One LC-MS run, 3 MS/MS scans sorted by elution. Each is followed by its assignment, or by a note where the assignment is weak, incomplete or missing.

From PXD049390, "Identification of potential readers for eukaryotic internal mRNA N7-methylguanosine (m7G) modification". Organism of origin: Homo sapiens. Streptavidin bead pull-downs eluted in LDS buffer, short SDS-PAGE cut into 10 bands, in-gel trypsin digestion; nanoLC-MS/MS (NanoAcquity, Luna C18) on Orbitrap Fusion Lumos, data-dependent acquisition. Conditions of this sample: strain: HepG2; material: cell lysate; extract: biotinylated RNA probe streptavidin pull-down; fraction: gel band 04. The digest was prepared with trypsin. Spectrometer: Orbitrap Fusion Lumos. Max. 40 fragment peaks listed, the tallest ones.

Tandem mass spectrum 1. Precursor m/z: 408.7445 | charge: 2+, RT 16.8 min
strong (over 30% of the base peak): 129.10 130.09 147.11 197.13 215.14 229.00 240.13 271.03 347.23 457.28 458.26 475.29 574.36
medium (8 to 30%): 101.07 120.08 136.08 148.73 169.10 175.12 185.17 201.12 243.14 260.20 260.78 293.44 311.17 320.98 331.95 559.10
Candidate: ELVQSLK
Reliability: fairly high, 95%
Explained peaks:
imm Q 101.07
y1-18 129.10
y1-17 130.09
y1 147.11
int(SL) 201.12
a2 215.14
b2 243.14
y2 260.20
y3 347.23
y4-18 457.28
y4-17 458.26
y4 475.29
y5 574.36

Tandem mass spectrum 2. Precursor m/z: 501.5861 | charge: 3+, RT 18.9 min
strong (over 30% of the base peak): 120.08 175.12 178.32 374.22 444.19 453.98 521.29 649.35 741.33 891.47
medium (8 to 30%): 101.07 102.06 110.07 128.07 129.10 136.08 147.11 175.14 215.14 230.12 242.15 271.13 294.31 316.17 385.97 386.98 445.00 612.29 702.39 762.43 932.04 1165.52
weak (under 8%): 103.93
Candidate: none found

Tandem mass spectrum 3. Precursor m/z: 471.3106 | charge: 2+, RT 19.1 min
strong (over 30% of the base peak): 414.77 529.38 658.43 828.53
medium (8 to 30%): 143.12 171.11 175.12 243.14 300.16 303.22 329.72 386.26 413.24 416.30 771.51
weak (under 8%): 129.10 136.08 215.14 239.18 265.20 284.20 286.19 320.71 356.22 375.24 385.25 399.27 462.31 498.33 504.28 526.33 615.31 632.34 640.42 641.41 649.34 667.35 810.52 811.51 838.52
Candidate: IGIEIIKR
Reliability: fairly high, 95%
Explained peaks:
a2 143.12
b2 171.11
y1 175.12
int(IE-28) 215.14
int(IE) 243.14
y4(2+) 265.20
b3 284.20
y2-17 286.19
int(GIE) 300.16
y2 303.22
y5-18(2+) 320.71
y5(2+) 329.72
int(IEI) 356.22
a4 385.25
y6(2+) 386.26
y3-17 399.27
b4 413.24
y7(2+) 414.77
y3 416.30
p-18(2+) 462.31
a5 498.33
b5 526.33
y4 529.38
y5-18 640.42
y5 658.43
y6 771.51
y7-18 810.52
y7-17 811.51
y7 828.53